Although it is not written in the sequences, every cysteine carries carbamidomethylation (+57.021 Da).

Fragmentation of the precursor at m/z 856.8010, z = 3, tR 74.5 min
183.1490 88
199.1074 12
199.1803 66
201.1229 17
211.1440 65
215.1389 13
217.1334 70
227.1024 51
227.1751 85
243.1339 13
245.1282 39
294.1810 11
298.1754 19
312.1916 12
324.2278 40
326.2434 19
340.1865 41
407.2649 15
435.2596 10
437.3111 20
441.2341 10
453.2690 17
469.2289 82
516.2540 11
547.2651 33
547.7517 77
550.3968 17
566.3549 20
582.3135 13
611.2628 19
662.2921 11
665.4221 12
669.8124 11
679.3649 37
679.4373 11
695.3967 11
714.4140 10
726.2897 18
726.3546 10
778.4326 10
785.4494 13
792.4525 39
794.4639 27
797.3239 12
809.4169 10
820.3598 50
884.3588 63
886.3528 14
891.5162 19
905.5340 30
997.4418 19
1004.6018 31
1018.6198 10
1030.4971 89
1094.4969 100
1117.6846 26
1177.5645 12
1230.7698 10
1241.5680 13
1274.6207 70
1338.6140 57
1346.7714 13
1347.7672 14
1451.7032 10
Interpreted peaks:
* 611.2628 = y5
* 726.2897 = y6
* 797.3239 = y7
* 884.3588 = y8
* 997.4418 = y9
* 1094.4969 = y10
* 547.7517 = y10^2+
* 1241.5680 = y11
* 1338.6140 = y12
* 669.8124 = y12^2+
* 1451.7032 = y13
* 726.3546 = y13^2+
* 227.1751 = b2
* 326.2434 = b3
* 665.4221 = b6
* 794.4639 = b7
* 891.5162 = b8
* 1004.6018 = b9
* 1117.6846 = b10
* 1230.7698 = b11
* 547.2651 = y5-64
* 662.2921 = y6-64
* 820.3598 = y8-64
* 1030.4971 = y10-64
* 1177.5645 = y11-64
* 1274.6207 = y12-64
* 199.1803 = a2
* 298.1754 = int PIS
* 324.2278 = int PLI
* 340.1865 = int PEI
* 437.3111 = int PLIL
* 453.2690 = int IEPL
* 469.2289 = int PEIE
* 679.3649 = int PEIEPL
Proposed peptides:
#1 LIVPEIEPLILPFPISADM[Oxidation]SAMR: fair, 65%
#2 LIVPEIEPLILPFPISADMSAM[Oxidation]R: speculative, 35%
The peaks do not settle the modification site.
Protein's organism: Aliivibrio salmonicida
Measured neutral mass: 2567.381 Da

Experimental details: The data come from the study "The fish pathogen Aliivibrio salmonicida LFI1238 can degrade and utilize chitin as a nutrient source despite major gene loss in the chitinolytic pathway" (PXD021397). The sample was sourced from Aliivibrio salmonicida LFI1238. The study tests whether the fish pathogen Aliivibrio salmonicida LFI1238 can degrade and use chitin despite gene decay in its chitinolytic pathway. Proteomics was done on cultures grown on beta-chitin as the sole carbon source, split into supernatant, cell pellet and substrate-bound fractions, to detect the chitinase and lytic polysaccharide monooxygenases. Sample details: strain: LFI1238; medium: minimal medium with 1% beta-chitin as sole carbon source; time: mid-exponential phase. Enzymatic digestion was performed using trypsin. These are HCD spectra acquired on Q Exactive.